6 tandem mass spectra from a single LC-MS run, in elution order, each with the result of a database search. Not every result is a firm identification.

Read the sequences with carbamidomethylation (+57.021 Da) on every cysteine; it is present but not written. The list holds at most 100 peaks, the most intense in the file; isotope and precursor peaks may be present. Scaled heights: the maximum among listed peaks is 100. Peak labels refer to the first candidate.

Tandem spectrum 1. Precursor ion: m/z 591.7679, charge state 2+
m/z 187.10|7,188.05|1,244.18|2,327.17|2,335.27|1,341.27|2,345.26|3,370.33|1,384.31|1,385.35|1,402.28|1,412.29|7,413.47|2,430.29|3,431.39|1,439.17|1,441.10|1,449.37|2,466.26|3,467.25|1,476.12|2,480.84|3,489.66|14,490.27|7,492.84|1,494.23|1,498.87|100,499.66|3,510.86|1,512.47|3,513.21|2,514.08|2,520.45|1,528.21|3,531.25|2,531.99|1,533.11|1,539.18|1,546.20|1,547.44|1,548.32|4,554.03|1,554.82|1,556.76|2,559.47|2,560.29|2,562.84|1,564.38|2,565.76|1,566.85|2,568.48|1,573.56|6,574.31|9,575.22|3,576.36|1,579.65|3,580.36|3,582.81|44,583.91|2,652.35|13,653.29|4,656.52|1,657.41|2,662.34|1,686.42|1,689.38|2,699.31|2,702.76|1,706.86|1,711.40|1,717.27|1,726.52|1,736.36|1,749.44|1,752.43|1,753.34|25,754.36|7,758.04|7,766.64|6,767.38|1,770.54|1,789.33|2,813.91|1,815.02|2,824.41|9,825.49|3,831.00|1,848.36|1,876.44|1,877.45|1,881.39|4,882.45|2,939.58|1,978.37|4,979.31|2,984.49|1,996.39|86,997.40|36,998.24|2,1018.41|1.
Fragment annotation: none
Top hit: unassigned

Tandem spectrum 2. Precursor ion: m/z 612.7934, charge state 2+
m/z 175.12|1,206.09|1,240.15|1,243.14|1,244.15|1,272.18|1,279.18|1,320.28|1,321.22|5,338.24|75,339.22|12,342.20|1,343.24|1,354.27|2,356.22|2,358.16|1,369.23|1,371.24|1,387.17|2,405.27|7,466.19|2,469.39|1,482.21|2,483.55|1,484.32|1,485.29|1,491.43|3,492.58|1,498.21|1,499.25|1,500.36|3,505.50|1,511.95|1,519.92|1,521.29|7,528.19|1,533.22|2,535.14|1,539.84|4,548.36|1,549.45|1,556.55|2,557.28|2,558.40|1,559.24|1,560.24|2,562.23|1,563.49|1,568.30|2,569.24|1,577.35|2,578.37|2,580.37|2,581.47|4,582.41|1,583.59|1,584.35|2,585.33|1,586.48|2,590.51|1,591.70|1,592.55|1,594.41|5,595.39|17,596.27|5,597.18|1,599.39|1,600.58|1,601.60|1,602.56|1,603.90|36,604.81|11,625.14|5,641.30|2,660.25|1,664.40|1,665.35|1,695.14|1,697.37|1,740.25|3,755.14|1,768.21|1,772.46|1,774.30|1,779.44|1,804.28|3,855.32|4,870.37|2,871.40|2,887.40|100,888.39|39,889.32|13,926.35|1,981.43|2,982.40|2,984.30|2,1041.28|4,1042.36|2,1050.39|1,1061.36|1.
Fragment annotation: none
Top hit: no confident match

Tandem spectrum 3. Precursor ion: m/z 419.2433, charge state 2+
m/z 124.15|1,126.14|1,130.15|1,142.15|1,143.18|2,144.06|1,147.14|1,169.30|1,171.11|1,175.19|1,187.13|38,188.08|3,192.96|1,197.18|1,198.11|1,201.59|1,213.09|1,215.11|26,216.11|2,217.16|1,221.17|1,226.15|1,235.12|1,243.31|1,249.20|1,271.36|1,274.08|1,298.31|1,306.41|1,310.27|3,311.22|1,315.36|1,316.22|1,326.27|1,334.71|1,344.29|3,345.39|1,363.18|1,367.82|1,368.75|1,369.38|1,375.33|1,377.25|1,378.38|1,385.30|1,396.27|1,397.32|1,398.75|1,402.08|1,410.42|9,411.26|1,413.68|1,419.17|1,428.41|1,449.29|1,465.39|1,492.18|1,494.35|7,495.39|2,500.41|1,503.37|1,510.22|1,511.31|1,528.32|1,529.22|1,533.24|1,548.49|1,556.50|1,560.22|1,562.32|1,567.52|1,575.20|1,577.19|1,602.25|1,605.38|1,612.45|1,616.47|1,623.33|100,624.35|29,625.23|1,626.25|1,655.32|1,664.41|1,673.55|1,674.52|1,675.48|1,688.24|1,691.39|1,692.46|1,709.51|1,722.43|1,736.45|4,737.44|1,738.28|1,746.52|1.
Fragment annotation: y2 (310.27); y4 (494.35); y5 (623.33); y6 (736.45); b2 (215.11); b3 (344.29); a2 (187.13); precursor-H2O++ (410.42); y4 isotope (495.39); y5 isotope (624.35); y6 isotope (737.44)
Top hit: TLEALYK
ID confidence: fair
Next best: none found

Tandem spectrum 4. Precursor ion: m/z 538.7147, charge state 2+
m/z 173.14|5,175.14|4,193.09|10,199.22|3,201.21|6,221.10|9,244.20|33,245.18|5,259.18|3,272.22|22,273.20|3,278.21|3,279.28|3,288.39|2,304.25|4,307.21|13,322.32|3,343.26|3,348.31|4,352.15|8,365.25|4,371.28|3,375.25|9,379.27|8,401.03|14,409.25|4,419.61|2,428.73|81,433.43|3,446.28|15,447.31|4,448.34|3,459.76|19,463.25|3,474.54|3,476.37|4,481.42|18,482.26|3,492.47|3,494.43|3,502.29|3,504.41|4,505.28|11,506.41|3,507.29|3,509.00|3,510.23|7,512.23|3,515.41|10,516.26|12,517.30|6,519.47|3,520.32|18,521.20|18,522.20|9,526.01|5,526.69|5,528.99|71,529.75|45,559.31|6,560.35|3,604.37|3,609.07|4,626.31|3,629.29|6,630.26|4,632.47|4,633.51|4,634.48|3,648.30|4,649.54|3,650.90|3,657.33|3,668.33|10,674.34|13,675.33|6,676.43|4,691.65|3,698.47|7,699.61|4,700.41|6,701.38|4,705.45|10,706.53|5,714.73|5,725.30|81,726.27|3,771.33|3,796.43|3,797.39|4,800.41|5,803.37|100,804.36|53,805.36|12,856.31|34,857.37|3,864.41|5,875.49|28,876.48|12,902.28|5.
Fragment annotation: y1 (175.14); y2 (322.32); y3 (379.27); y5 (668.33); y6 (725.30); y7 (856.31); y7++ (428.73); b2 (221.10); b3 (352.15); b4 (409.25); b8 (902.28); b5-H2O (520.32); a2 (193.09); y6 isotope (726.27); y7 isotope (857.37)
Top hit: GYMGECGFR
ID confidence: fair
Next best: none found

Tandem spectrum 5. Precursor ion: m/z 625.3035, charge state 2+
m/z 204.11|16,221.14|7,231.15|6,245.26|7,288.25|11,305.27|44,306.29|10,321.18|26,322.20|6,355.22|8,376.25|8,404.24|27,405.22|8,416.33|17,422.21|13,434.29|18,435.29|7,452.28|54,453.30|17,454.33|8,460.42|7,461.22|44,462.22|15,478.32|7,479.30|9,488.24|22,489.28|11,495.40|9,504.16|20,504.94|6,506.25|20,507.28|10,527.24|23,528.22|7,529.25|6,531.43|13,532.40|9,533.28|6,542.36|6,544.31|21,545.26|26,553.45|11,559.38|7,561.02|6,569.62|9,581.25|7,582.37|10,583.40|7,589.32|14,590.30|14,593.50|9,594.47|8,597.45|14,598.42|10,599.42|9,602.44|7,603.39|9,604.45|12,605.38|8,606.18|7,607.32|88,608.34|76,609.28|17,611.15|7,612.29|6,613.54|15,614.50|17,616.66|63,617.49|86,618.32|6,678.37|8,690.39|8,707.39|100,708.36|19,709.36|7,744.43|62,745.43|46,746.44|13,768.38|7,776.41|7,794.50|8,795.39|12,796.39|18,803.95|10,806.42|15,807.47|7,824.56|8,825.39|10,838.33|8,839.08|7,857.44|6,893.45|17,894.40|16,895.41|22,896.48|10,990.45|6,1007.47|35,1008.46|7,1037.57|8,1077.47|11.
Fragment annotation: none
Top hit: no peptide assigned

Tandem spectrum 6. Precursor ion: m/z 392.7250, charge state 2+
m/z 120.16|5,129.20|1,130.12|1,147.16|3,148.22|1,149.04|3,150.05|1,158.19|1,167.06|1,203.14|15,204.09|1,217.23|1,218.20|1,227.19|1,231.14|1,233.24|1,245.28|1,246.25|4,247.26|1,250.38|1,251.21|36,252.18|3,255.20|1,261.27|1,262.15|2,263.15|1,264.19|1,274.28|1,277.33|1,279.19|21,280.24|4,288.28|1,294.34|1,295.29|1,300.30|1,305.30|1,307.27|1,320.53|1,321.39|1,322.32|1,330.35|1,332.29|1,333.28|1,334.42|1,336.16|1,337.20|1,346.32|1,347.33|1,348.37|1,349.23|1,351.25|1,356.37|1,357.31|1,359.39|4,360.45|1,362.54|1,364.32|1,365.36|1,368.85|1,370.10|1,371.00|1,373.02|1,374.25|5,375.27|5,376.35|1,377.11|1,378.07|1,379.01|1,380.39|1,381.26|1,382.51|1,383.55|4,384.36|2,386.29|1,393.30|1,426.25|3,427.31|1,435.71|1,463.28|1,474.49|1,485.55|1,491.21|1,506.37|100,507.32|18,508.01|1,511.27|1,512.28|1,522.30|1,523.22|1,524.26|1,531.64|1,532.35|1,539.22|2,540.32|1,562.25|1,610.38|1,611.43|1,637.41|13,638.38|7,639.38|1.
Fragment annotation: y2 (246.25); y3 (359.39); b4 (426.25); b5 (539.22); y3 isotope (360.45); b4 isotope (427.31); b5 isotope (540.32)
Top hit: RPGDIAR
ID confidence: speculative
Next best: none found

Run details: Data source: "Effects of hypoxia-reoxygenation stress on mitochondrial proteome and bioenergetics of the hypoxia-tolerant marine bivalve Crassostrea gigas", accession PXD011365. Source species: Magallana gigas. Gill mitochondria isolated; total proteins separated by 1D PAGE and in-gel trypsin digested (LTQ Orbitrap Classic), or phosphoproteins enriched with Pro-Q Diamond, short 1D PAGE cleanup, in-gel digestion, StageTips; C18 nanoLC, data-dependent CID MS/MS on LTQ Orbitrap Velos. The sample: material: gill mitochondria; extract: phosphoprotein-enriched mitochondrial proteins. Cleaved with trypsin. Fragmentation was carried out by CID. Fragment masses are of low resolution, good to about 0.5 m/z.